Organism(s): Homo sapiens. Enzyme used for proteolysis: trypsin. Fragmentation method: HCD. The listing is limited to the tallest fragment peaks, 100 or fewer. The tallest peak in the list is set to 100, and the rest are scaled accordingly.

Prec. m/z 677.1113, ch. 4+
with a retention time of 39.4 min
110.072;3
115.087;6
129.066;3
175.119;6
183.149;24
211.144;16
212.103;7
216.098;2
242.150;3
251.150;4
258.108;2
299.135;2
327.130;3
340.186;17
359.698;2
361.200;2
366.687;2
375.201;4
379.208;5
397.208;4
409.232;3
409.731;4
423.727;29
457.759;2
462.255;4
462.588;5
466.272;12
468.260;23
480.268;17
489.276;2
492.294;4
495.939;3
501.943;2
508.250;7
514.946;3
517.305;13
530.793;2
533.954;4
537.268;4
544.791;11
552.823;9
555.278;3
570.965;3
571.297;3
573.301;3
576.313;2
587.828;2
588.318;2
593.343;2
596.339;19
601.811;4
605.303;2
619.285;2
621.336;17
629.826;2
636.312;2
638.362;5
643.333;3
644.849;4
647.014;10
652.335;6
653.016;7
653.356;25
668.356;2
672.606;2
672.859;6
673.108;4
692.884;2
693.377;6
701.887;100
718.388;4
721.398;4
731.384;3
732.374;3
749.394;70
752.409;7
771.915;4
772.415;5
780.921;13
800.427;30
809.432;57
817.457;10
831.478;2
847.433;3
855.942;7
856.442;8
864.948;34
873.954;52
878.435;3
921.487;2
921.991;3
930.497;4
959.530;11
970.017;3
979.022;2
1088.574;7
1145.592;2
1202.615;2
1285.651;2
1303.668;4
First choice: GAELHLQPLEGGTPNSAGGPGAHILRR 0.99
PTMs: none; Monoisotopic mass: 2704.4157 Da; Error: +0.1 ppm; Cleavages seen: 16 of 26; Protein's organism: Homo sapiens; Observed mass: 2704.416 Da; Residues the ladder does not order: G1-A2, L4-H5, G18-R26
Fragment matches:
110.072,immonium H
129.066,b2
175.119,y1
183.149,int PL-28
211.144,int PL
212.103,int PN
216.098,int GGT
242.150,int LQ
251.150,int LH
258.108,b3
299.135,int PNS
340.186,int PLE
366.687,b7-17(2+)
375.201,b7(2+)
379.208,int HLQ
397.208,int PLEG
423.727,b8(2+)
468.260,y14(3+)
480.268,b9(2+)
492.294,int LHLQ
501.943,y15(3+)
508.250,b5
517.305,y10(2+)
544.791,b10(2+)
552.823,y11(2+)
555.278,int PLEGGT
573.301,b11(2+)
587.828,y12-17(2+)
593.343,a6
596.339,y12(2+)
601.811,b12(2+)
621.336,b6
643.333,b13-18(2+)
644.849,y13-17(2+)
652.335,b13(2+)
653.016,y20(3+)
653.356,y13(2+)
672.606,p-18(4+)
672.859,p-17(4+)
673.108,p-17(4+) M+1
692.884,y14-18(2+)
693.377,y14-17(2+)
701.887,y14(2+)
721.398,a7
731.384,b7-18
732.374,b7-17
749.394,b7
752.409,y15(2+)
771.915,y16-18(2+)
772.415,y16-17(2+)
780.921,y16(2+)
800.427,y17-18(2+)
809.432,y17(2+)
864.948,y18-18(2+)
873.954,y18(2+)
921.487,y19-18(2+)
921.991,y19-18(2+) M+1
930.497,y19(2+)
959.530,b9
970.017,y20-18(2+)
979.022,y20(2+)
1088.574,b10
1145.592,b11
1202.615,b12
1285.651,b13-18
1303.668,b13